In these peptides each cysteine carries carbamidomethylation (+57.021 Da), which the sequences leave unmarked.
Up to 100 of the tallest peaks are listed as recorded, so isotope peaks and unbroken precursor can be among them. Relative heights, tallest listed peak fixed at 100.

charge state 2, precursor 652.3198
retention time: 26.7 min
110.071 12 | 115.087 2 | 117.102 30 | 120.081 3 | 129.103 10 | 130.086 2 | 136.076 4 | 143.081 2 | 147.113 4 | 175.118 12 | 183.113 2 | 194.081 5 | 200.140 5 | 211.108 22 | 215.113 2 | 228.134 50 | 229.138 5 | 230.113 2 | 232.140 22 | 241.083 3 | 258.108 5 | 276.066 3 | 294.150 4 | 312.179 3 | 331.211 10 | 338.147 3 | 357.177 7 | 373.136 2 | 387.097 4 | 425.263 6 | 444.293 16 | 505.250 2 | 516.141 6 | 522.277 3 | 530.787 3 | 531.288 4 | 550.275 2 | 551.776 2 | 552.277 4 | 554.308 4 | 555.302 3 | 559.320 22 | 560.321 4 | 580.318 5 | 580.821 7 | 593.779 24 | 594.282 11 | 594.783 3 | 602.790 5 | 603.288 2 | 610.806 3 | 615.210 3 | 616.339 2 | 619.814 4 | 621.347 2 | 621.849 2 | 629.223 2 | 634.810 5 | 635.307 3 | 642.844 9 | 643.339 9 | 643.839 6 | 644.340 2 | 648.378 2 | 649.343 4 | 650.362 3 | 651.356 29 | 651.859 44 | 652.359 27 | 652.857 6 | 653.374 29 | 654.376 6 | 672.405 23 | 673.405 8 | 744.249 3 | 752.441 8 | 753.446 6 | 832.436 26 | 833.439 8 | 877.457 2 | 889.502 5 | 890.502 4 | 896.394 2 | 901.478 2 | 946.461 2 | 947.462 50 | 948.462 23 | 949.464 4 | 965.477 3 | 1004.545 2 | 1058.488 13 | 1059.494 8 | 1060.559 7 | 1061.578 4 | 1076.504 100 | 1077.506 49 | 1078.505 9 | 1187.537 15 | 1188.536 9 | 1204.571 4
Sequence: VQEN[Deamidated]CIDLVGR, probability 99%
Formula: C53H90N16O20S; Intensity explained: 60%; Bond coverage: 10 of 10; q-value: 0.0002; Stretches of unproven order: none
Assigned peaks: 175.12: y1 | 200.14: a2 | 211.11: b2-NH3 | 215.11: y2-NH3 | 228.13: b2 | 229.14: b2 isotope | 230.11: int QE-CO | 232.14: y2 | 258.11: int QE | 276.07: int N[Deamidated]C | 331.21: y3 | 357.18: b3 | 373.14: int QEN[Deamidated] | 444.29: y4 | 559.32: y5 | 560.32: y5 isotope | 593.78: y10-H2O^2 | 594.28: y10-H2O^2 isotope | 594.78: y10-H2O^2 2nd isotope | 602.79: y10^2 | 603.29: y10^2 isotope | 615.21: b5-NH3 | 672.41: y6 | 673.41: y6 isotope | 832.44: y7 | 833.44: y7 isotope | 947.46: y8 | 948.46: y8 isotope | 949.46: y8 2nd isotope | 1058.49: y9-H2O | 1059.49: y9-H2O isotope | 1076.50: y9 | 1077.51: y9 isotope | 1078.51: y9 2nd isotope | 1187.54: y10-NH3 | 1188.54: y10-NH3 isotope | 1204.57: y10

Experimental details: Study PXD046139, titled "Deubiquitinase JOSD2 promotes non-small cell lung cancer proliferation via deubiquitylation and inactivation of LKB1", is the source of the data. The sample analysed here came from Homo sapiens. Conditions of this sample: material: cell lysate affinity pull-down. Protease used: trypsin. Peptides were fragmented with HCD and the spectra were recorded on Q Exactive Plus.